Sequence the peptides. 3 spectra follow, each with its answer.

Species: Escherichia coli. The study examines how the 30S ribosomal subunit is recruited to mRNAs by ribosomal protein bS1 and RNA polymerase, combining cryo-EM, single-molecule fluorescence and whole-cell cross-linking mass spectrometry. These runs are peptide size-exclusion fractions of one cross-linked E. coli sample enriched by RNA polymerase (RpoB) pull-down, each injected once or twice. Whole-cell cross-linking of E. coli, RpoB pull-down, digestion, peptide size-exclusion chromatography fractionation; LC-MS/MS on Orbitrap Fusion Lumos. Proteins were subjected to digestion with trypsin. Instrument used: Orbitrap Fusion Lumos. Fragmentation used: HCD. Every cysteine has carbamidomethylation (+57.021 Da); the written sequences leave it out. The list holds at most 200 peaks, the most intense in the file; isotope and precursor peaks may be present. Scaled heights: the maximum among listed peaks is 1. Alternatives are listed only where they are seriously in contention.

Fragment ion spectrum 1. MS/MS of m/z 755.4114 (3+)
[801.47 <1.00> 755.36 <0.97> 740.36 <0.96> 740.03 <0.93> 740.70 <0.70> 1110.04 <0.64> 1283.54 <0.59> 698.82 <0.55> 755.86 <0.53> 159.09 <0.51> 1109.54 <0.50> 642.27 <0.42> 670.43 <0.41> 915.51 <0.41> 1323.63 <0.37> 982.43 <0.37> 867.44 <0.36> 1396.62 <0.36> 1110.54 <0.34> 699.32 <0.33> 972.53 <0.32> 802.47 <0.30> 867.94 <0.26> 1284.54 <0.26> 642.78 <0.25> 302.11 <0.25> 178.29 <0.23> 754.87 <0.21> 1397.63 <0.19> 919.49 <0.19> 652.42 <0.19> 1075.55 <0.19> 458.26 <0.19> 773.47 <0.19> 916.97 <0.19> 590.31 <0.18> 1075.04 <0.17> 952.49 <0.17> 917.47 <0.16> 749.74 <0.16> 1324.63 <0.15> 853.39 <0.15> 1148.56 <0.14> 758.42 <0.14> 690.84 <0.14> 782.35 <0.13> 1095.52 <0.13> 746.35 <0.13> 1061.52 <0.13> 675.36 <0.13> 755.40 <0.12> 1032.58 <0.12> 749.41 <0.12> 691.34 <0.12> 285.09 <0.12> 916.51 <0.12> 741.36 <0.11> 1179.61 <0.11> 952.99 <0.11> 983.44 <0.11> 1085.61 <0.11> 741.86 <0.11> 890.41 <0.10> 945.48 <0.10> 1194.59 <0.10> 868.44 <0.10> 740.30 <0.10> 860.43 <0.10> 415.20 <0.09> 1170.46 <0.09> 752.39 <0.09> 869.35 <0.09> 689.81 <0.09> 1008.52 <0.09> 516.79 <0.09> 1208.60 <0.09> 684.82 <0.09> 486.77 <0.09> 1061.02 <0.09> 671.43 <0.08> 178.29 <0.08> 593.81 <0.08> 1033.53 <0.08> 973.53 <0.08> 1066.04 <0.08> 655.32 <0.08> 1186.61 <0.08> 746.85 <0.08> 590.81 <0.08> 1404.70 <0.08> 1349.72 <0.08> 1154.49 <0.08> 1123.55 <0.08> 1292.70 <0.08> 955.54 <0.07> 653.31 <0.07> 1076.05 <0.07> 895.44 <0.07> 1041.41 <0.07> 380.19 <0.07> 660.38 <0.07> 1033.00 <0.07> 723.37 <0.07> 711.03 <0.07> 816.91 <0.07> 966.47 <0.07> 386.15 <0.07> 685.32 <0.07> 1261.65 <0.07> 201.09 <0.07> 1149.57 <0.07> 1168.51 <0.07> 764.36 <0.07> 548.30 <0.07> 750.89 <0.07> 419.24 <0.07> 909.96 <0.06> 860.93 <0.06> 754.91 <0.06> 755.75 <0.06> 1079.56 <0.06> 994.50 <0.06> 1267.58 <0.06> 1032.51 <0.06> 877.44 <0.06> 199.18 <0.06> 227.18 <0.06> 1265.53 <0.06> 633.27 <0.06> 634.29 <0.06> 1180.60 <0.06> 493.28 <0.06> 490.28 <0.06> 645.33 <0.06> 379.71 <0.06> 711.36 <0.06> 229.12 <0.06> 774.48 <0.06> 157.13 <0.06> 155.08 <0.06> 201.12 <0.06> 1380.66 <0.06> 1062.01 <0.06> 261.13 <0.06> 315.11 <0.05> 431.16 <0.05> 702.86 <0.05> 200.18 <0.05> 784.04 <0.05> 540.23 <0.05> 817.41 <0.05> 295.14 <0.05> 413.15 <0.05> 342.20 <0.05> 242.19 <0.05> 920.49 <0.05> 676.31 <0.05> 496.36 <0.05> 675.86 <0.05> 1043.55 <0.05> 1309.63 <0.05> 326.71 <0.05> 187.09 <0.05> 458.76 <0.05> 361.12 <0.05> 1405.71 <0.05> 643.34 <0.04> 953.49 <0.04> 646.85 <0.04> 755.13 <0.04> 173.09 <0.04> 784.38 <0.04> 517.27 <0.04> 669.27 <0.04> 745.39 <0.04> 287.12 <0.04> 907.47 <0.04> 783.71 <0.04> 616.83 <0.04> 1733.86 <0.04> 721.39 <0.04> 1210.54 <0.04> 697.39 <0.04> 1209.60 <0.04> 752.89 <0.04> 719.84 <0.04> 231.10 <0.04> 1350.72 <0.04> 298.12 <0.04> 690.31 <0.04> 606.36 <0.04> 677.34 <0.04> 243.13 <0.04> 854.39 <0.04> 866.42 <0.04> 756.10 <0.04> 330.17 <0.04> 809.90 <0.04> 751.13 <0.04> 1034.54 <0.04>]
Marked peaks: y3 at 419.24; y9++ at 458.26; y9++ iso1 at 458.76; y10++ at 486.77; y4 at 490.28; b5 at 493.28; y12++ at 616.83; y6 at 660.38; b7 at 723.37; parent-H2O+++ at 749.41; parent-H2O+++ iso1 at 749.74; y9 at 915.51; y9 iso1 at 916.51; b9 at 919.49; b9 iso1 at 920.49; y10 at 972.53; y10 iso1 at 973.53; b10 at 1032.58; y11 at 1085.61; b11 at 1179.61; b12 at 1292.70; b13 at 1349.72; b13 iso1 at 1350.72
Putative IDs:
1. LPANPETPVIM[Oxidation]IGPGTGIAPFR | 90%
Formula: C103H166N26O29S; Precursor mass error: +3.9 ppm; From protein: Sulfite reductase [NADPH] flavoprotein alpha-component (cysJ, Q8X7U1); Taxon: Escherichia coli; Order taken from the database: L1-P5, E6-T7, P8-V9, P14-T16, G17-I18, P20-R22

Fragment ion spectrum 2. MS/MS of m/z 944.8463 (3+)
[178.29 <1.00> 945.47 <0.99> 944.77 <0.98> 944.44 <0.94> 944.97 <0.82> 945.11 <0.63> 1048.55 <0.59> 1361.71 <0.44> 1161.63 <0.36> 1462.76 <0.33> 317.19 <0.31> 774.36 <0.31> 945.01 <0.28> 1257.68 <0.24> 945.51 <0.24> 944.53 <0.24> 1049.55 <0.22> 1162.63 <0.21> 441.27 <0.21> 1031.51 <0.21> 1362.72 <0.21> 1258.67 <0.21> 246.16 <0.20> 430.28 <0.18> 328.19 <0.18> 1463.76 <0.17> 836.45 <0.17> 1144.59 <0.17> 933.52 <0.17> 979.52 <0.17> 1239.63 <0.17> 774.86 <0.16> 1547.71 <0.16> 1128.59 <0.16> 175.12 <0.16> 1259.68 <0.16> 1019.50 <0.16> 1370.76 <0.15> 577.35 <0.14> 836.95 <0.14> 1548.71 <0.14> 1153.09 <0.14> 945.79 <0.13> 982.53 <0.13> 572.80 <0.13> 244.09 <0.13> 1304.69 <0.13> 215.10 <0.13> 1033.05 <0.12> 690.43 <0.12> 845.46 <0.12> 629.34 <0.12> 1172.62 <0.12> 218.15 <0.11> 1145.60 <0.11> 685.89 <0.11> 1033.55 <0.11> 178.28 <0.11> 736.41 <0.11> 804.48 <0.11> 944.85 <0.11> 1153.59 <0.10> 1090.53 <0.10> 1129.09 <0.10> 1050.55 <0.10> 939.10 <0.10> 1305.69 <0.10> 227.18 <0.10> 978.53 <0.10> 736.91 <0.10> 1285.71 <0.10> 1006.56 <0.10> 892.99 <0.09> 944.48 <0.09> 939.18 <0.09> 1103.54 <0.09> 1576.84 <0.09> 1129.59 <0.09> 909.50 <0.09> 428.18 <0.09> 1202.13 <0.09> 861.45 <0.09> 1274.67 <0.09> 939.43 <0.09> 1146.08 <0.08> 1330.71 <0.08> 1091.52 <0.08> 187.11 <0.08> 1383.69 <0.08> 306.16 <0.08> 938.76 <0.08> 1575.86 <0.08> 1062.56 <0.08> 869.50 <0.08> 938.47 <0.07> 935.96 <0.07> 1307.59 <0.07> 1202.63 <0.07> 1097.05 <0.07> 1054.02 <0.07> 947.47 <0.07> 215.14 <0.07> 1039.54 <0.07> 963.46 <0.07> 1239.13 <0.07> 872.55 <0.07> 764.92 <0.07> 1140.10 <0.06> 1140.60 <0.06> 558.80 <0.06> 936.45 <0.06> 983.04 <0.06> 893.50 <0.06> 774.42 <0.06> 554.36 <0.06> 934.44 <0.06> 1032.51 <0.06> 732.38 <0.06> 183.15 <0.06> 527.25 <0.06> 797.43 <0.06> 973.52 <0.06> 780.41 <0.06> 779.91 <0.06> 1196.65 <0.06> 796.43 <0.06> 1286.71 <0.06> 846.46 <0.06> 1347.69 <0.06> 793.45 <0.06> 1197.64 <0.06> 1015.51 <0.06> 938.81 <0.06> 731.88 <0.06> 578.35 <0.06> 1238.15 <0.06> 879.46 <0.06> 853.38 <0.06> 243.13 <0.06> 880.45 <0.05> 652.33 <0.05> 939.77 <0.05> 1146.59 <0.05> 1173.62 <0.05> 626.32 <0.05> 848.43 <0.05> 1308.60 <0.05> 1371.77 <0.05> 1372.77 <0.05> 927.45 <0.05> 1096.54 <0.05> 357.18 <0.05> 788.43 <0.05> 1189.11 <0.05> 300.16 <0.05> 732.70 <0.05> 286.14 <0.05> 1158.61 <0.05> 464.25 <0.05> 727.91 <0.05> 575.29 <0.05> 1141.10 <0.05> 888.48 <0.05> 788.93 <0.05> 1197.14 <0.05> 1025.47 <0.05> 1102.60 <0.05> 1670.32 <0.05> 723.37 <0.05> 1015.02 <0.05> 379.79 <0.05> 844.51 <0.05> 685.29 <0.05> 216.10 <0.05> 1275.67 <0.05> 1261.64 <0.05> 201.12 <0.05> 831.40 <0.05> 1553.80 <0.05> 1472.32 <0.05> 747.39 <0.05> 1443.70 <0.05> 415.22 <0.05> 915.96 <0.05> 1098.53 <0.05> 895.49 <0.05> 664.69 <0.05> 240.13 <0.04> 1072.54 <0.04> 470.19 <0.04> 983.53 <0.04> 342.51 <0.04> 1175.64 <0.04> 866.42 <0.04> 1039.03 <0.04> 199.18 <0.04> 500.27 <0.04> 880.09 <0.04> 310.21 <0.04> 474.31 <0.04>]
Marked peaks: a2 at 187.11; y2-NH3 at 201.12; b2 at 215.10; y2 at 218.15; b3 at 328.19; b4 at 441.27; b5 at 554.36; y7 at 793.45; b8 at 869.50; parent-NH3+++ at 939.18; y19-H2O++ at 973.52; y19++ at 982.53; y19++ iso1 at 983.04; y10 at 1006.56; y20++ at 1033.05; y20++ iso1 at 1033.55; y22++ at 1140.10; y22++ iso1 at 1140.60; y22++ iso2 at 1141.10; y23++ at 1196.65; y23++ iso1 at 1197.14; y23++ iso2 at 1197.64; y13 at 1383.69; y15 at 1553.80
Putative IDs:
1. DVLLLDVTPLSLGIETM[Oxidation]GGVM[Oxidation]TTLIAK | 90%
Formula: C125H218N28O41S2; Precursor mass error: -3.7 ppm; From protein: Chaperone protein DnaK (dnaK, P0A6Z0); Taxon: Escherichia coli; Order taken from the database: D1-V2, D6-V7, P9-L12, G13-I14, E15-M17, G18-V20, M21-I25, A26-K27

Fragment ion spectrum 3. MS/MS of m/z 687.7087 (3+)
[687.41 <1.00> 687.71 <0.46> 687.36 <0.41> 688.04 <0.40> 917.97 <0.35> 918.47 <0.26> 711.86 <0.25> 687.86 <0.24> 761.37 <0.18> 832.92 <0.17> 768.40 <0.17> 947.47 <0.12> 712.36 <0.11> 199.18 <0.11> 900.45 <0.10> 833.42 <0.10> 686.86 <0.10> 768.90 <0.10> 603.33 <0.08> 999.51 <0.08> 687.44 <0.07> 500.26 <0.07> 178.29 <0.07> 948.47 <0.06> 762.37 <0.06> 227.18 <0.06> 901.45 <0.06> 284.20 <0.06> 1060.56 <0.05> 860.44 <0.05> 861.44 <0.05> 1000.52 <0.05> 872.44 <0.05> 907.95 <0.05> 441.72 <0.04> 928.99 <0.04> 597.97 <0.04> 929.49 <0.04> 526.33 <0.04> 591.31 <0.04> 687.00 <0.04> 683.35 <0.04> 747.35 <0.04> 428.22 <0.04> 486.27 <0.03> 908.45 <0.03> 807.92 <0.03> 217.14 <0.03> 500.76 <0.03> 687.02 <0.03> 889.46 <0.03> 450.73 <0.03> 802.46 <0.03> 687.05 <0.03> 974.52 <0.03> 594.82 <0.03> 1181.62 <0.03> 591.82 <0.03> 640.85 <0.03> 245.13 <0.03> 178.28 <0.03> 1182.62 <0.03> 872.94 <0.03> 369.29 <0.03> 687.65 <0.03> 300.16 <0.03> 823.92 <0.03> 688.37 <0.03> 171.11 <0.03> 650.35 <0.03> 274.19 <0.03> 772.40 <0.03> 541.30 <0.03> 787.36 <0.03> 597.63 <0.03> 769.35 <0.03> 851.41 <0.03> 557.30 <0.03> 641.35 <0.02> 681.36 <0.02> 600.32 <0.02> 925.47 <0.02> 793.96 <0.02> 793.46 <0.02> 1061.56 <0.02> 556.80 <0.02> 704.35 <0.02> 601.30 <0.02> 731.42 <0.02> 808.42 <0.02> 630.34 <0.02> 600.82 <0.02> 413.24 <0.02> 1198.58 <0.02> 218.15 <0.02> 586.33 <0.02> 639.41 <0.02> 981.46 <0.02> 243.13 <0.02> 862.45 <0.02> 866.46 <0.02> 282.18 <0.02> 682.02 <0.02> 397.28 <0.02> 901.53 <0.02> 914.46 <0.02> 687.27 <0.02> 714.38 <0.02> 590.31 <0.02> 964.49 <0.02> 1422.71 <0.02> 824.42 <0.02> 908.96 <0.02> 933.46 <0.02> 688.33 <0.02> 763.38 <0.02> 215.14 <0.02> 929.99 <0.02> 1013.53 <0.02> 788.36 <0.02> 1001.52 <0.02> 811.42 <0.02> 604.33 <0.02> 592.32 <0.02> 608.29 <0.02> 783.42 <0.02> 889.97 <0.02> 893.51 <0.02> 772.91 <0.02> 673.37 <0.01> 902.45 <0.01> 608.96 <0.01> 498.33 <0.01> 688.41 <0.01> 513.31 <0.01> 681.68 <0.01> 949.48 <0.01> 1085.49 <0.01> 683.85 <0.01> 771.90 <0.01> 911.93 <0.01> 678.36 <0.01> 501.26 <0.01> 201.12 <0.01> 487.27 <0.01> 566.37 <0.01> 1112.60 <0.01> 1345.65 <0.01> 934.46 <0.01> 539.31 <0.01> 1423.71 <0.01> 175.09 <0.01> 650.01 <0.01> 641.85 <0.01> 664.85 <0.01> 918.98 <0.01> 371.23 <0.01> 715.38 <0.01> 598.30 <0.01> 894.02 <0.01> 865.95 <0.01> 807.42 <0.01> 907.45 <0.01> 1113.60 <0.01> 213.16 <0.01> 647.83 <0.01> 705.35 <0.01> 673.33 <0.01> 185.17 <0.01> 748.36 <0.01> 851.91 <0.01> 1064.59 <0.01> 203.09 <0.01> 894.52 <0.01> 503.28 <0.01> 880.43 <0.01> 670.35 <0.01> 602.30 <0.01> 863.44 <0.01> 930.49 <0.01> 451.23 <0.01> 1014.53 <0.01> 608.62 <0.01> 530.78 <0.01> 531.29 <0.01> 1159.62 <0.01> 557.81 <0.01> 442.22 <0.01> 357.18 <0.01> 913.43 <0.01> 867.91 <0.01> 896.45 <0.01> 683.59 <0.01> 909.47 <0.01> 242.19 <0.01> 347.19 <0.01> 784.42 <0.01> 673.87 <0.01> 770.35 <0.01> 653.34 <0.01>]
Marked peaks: internal LG at 171.11; a2 at 199.18; internal LE-CO at 215.14; b2 at 227.18; internal LE at 243.13; b3 at 284.20; internal GLE at 300.16; internal IGAD at 357.18; a4 at 369.29; b4 at 397.28; internal LGLE at 413.24; a5 at 498.33; b5 at 526.33; y10++ at 590.31; y5 at 603.33; y5 iso1 at 604.33; b6 at 639.41; y11++ at 647.83; y18+++ at 650.01; y18+++ iso1 at 650.35; y12++ at 683.35; y12++ iso1 at 683.85; parent+++ at 687.71; parent+++ iso1 at 688.04; parent+++ iso2 at 688.37; y13++ at 711.86; y13++ iso1 at 712.36; y6 at 731.42; y14++ at 768.40; y14++ iso1 at 768.90; y7 at 802.46; y15-H2O++ at 823.92; y15-H2O++ iso1 at 824.42; y15++ at 832.92; y15++ iso1 at 833.42; y16++ at 889.46; y16++ iso1 at 889.97; y8 at 901.53; y17++ at 917.97; y17++ iso1 at 918.47; y17++ iso2 at 918.98; y18++ at 974.52; y9 at 1064.59; y13 at 1422.71; y13 iso1 at 1423.71
Putative IDs:
1. LLGLEIGADDYVAKPFSPR | 99%
Formula: C95H149N23O28; Precursor mass error: +4.9 ppm; From protein: Transcriptional regulatory protein CreB (creB, P08368); Taxon: Escherichia coli; Order taken from the database: P15-R19